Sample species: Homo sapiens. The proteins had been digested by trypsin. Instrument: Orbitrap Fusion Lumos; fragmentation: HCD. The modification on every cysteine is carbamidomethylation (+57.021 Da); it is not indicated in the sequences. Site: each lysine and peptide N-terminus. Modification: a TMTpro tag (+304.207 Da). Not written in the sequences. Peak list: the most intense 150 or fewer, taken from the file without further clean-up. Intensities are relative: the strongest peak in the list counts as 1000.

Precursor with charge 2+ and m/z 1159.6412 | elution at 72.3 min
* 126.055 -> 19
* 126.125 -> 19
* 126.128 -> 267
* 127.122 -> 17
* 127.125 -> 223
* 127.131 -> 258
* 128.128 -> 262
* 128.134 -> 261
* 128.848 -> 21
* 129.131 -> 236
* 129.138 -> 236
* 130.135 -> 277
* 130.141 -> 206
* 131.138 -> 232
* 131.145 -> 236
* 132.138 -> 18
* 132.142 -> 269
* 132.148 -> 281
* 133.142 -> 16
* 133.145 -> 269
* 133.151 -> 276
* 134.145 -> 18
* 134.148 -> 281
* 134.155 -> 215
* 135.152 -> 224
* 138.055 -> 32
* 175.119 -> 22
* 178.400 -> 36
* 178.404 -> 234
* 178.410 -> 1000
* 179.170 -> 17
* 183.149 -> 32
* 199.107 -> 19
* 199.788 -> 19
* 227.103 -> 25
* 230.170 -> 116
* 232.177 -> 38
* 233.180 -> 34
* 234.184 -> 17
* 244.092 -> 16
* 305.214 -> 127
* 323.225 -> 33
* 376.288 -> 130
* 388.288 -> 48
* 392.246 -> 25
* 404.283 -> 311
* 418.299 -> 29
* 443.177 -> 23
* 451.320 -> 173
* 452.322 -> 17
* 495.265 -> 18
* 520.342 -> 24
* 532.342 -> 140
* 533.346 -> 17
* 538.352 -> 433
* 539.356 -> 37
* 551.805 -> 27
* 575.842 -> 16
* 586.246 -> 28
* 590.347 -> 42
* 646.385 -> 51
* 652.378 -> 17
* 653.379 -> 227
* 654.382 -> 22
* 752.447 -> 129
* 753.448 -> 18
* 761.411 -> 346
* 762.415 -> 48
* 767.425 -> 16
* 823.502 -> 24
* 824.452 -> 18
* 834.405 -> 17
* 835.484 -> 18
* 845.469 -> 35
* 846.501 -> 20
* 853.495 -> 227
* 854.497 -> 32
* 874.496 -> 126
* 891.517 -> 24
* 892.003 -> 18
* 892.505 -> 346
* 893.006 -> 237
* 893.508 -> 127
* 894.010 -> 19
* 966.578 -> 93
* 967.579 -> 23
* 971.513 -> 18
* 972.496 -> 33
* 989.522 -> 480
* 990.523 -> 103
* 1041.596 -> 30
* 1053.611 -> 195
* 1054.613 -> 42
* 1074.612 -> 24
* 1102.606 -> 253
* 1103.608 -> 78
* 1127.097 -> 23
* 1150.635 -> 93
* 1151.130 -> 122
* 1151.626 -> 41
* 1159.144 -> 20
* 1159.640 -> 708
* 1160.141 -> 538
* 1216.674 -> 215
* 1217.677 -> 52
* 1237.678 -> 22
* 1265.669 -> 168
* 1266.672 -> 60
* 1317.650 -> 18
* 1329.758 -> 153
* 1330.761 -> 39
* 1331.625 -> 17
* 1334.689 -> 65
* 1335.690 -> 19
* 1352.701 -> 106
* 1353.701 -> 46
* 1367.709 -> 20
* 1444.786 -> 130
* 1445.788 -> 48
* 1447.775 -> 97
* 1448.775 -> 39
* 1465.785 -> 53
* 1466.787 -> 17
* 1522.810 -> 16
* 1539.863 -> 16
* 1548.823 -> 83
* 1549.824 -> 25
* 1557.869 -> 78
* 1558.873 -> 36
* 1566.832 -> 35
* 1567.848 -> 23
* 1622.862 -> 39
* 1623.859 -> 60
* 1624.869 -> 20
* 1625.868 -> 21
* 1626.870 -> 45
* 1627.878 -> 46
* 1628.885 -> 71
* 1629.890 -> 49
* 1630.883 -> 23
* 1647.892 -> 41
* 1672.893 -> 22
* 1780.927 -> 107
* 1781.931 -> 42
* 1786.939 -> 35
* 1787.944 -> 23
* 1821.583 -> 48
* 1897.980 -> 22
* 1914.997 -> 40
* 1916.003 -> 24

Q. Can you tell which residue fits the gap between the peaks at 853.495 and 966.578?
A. Gap: 113.083 | Match: leucine or isoleucine (L/I) | Residue mass: 113.084

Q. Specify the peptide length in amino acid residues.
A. Its length is 15 residues.

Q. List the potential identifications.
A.
1. VQNDIDIYSLTVDSK (confidence 0.99)

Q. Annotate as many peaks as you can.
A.
126.125 → reporter ion
126.128 → reporter ion
127.122 → reporter ion
127.125 → reporter ion
127.131 → reporter ion
128.128 → reporter ion
128.134 → reporter ion
129.131 → reporter ion
129.138 → reporter ion
130.135 → reporter ion
130.141 → reporter ion
131.138 → reporter ion
131.145 → reporter ion
132.138 → reporter ion
132.142 → reporter ion
132.148 → reporter ion
133.142 → reporter ion
133.145 → reporter ion
133.151 → reporter ion
134.145 → reporter ion
134.148 → reporter ion
134.155 → reporter ion
135.152 → reporter ion
305.214 → intact tag
376.288 → a1
404.283 → b1
451.320 → y1
452.322 → y1 isotope
520.342 → y2-H2O
532.342 → b2
533.346 → b2 isotope
538.352 → y2
539.356 → y2 isotope
646.385 → b3
653.379 → y3
654.382 → y3 isotope
752.447 → y4
753.448 → y4 isotope
761.411 → b4
762.415 → b4 isotope
835.484 → y5-H2O
846.501 → a5
853.495 → y5
854.497 → y5 isotope
874.496 → b5
966.578 → y6
967.579 → y6 isotope
971.513 → b6-H2O
972.496 → b6-NH3
989.522 → b6
990.523 → b6 isotope
1053.611 → y7
1054.613 → y7 isotope
1074.612 → a7
1102.606 → b7
1103.608 → b7 isotope
1150.635 → prec-H2O++
1151.130 → prec-H2O++ isotope
1151.626 → prec-H2O++ 2nd isotope
1159.640 → prec++
1160.141 → prec++ isotope
1216.674 → y8
1217.677 → y8 isotope
1237.678 → a8
1265.669 → b8
1266.672 → b8 isotope
1329.758 → y9
1330.761 → y9 isotope
1334.689 → b9-H2O
1335.690 → b9-H2O isotope
1352.701 → b9
1353.701 → b9 isotope
1444.786 → y10
1445.788 → y10 isotope
1447.775 → b10-H2O
1448.775 → b10-H2O isotope
1465.785 → b10
1466.787 → b10 isotope
1539.863 → y11-H2O
1548.823 → b11-H2O
1549.824 → b11-H2O isotope
1557.869 → y11
1558.873 → y11 isotope
1566.832 → b11
1567.848 → b11 isotope
1647.892 → b12-H2O
1672.893 → y12
1780.927 → b13
1781.931 → b13 isotope
1786.939 → y13
1787.944 → y13 isotope
1897.980 → y14-NH3
1914.997 → y14
1916.003 → y14 isotope

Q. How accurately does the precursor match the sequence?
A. Using the theoretical m/z of 1159.6404, one obtains an error of +0.7 ppm.

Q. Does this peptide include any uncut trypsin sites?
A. None were missed.